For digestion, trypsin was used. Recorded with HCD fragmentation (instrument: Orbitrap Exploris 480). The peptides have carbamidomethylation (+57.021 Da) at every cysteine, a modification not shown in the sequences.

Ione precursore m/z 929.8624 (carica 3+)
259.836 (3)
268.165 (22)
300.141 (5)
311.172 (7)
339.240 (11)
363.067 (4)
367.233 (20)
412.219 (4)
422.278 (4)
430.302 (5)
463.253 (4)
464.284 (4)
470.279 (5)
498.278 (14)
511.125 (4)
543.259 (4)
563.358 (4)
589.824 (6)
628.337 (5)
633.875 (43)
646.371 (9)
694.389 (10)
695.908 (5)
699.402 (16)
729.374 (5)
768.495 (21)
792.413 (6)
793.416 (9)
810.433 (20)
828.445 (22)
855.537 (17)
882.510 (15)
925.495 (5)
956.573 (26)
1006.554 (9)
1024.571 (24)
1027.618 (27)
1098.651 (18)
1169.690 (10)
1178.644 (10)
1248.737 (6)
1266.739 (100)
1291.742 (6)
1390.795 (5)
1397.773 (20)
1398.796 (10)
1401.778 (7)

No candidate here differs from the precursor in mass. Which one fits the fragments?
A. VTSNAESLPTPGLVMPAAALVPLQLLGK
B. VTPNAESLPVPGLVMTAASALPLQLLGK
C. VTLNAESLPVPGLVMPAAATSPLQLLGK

Choose C, VTLNAESLPVPGLVMPAAATSPLQLLGK. In terms of matched b and y ions, the counts are 2 for A, 3 for B and 19 for C.

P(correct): 99%
Fragment assignments: 430.302 -> y4+, 768.495 -> y7+, 855.537 -> y8+, 956.573 -> y9+, 1027.618 -> y10+, 1098.651 -> y11+, 1169.690 -> y12+, 1266.739 -> y13+, 633.875 -> y13++, 1397.773 -> y14+, 699.402 -> y14++, 882.510 -> y18++, 628.337 -> b6+, 828.445 -> b8+, 925.495 -> b9+, 1024.571 -> b10+, 1178.644 -> b12+, 1291.742 -> b13+, 1390.795 -> b14+, 470.279 -> y9-NH3++, 1248.737 -> y13-H2O+, 810.433 -> b8-H2O+, 1006.554 -> b10-H2O+, 268.165 -> internal-PGL, 300.141 -> internal-MPA, 311.172 -> internal-PAAA, 367.233 -> internal-VPGL, 412.219 -> internal-PAAAT, 464.284 -> internal-PVPGL, 498.278 -> internal-PGLVM, 563.358 -> internal-PVPGLV